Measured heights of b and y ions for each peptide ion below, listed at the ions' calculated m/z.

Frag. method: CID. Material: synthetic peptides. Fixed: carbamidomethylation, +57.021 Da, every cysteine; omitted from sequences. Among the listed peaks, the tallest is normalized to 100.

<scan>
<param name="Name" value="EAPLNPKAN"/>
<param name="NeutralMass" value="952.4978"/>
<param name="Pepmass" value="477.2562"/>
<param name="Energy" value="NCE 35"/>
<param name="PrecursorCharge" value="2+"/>
<mz_array>201.087 377.216 411.224 412.735 429.246 525.267 543.289 656.373 753.425 821.452</mz_array>
<intensity_array>3 100 4 2 60 4 11 1 9 2</intensity_array>
<ion>"b(2)" "y(7)++" "b(4)" "y(8)++" "y(4)" "b(5)" "y(5)" "y(6)" "y(7)" "b(8)"</ion>
</scan>

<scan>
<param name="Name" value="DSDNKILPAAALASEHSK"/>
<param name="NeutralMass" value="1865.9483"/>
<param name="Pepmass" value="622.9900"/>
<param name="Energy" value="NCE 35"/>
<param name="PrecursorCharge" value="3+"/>
<mz_array>203.066 234.145 250.627 294.143 318.093 329.661 371.204 386.203 393.703 421.722 432.136 442.230 457.241 477.748 492.759 500.246 513.267 541.285 548.785 560.231 587.278 597.828 605.327 640.846 654.370 658.315 673.315 684.362 718.417 771.400 775.438 786.399 817.413 832.952 842.437 860.929 876.468 883.452 913.474 954.489 984.511 1025.526 1081.564 1096.563</mz_array>
<intensity_array>2 8 3 5 5 3 12 8 3 13 3 8 13 12 13 18 20 77 35 23 75 87 100 8 65 78 22 10 13 37 27 30 17 27 25 12 25 5 12 3 7 7 8 15</intensity_array>
<ion>"b(2)" "y(2)" "y(4)++" "y(5)++" "b(3)" "y(6)++" "y(3)" "y(7)++" "b(7)++" "y(8)++" "b(4)" "b(8)++" "y(9)++" "b(9)++" "y(10)++" "y(4)" "b(10)++" "y(11)++" "b(11)++" "b(5)" "y(5)" "y(12)++" "b(12)++" "b(13)++" "y(13)++" "y(6)" "b(6)" "b(14)++" "y(14)++" "y(7)" "y(15)++" "b(7)" "b(16)++" "y(16)++" "y(8)" "b(17)++" "y(17)++" "b(8)" "y(9)" "b(9)" "y(10)" "b(10)" "y(11)" "b(11)"</ion>
</scan>

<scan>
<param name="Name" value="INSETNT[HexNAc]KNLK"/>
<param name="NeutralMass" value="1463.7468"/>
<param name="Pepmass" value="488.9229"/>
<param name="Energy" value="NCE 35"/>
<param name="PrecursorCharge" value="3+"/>
<mz_array>228.134 315.166 444.209 511.280 575.801 619.317 659.299 676.339</mz_array>
<intensity_array>17 1 1 5 8 100 3 57</intensity_array>
<ion>"b(2)" "b(3)" "b(4)" "y(7)++" "y(8)++" "y(9)++" "b(6)" "y(10)++"</ion>
</scan>

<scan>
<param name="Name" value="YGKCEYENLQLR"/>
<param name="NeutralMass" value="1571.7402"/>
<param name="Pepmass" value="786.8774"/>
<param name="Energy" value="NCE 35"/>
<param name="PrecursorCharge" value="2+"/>
<mz_array>288.203 349.187 401.165 416.262 509.218 529.346 612.788 638.260 643.389 676.835 705.346 772.431 801.324 930.366 935.495 1044.409 1064.537 1157.493 1224.568 1285.552 1352.663 1398.636</mz_array>
<intensity_array>6 7 1 16 20 16 4 19 35 76 30 38 9 14 64 6 58 11 100 6 1 9</intensity_array>
<ion>"y(2)" "b(3)" "b(6)++" "y(3)" "b(4)" "y(4)" "y(9)++" "b(5)" "y(5)" "y(10)++" "y(11)++" "y(6)" "b(6)" "b(7)" "y(7)" "b(8)" "y(8)" "b(9)" "y(9)" "b(10)" "y(10)" "b(11)"</ion>
</scan>

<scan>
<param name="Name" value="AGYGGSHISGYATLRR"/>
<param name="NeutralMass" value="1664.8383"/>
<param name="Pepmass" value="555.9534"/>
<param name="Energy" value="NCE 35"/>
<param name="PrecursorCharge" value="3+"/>
<mz_array>175.119 292.129 349.151 462.257 518.799 545.352 587.328 630.263 659.355 687.865 746.371 769.397 797.908</mz_array>
<intensity_array>2 2 1 7 9 1 13 5 34 100 4 29 15</intensity_array>
<ion>"y(1)" "b(3)" "b(4)" "y(8)++" "y(9)++" "y(4)" "y(10)++" "b(7)" "y(12)++" "y(13)++" "b(15)++" "y(14)++" "y(15)++"</ion>
</scan>

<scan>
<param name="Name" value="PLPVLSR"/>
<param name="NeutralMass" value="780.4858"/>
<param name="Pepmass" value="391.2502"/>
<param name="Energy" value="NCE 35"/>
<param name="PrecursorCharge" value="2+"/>
<mz_array>211.144 286.182 342.724 375.235 571.356</mz_array>
<intensity_array>37 26 2 1 100</intensity_array>
<ion>"b(2)" "y(5)++" "y(6)++" "y(3)" "y(5)"</ion>
</scan>

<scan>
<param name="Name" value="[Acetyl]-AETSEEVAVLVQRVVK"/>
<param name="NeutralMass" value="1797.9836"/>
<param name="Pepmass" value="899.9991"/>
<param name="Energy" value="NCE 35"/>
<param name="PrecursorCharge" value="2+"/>
<mz_array>344.145 345.250 431.177 501.351 506.337 555.872 560.220 620.393 629.409 684.914 689.262 727.878 728.478 777.412 778.954 788.331 841.562 843.475 859.368 940.630 958.436 1011.667 1071.521 1110.736 1170.589 1239.778 1368.821 1454.749 1455.853 1553.817 1556.901 1652.885</mz_array>
<intensity_array>15 5 8 17 1 7 13 7 33 4 57 11 80 1 29 64 100 15 57 51 35 81 12 29 5 18 8 9 10 18 2 19</intensity_array>
<ion>"b(3)" "y(3)" "b(4)" "y(4)" "y(9)++" "y(10)++" "b(5)" "y(11)++" "y(5)" "y(12)++" "b(6)" "b(13)++" "y(6)" "b(14)++" "y(14)++" "b(7)" "y(7)" "y(15)++" "b(8)" "y(8)" "b(9)" "y(9)" "b(10)" "y(10)" "b(11)" "y(11)" "y(12)" "b(13)" "y(13)" "b(14)" "y(14)" "b(15)"</ion>
</scan>

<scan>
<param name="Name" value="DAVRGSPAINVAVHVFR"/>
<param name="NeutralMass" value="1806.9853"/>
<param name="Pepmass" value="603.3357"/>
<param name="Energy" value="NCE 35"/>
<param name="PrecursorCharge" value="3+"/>
<mz_array>175.119 279.661 322.187 329.195 342.177 364.714 377.696 414.248 421.256 434.238 442.241 471.269 491.259 499.262 527.811 540.793 558.315 563.330 576.312 586.294 625.846 657.383 683.347 694.376 728.420 743.910 754.384 811.468 817.444 827.489 867.468 941.532 981.511 1054.616 1080.580 1151.617 1250.685</mz_array>
<intensity_array>3 18 10 9 3 12 8 10 23 21 4 18 49 1 17 42 67 1 22 13 1 65 3 22 100 18 60 4 12 22 35 24 32 1 8 6 6</intensity_array>
<ion>"y(1)" "y(4)++" "y(2)" "y(5)++" "b(7)++" "y(6)++" "b(8)++" "y(7)++" "y(3)" "b(9)++" "b(4)" "y(8)++" "b(10)++" "b(5)" "y(9)++" "b(11)++" "y(4)" "y(10)++" "b(12)++" "b(6)" "b(13)++" "y(5)" "b(7)" "b(14)++" "y(6)" "b(15)++" "b(8)" "y(15)++" "b(16)++" "y(7)" "b(9)" "y(8)" "b(10)" "y(9)" "b(11)" "b(12)" "b(13)"</ion>
</scan>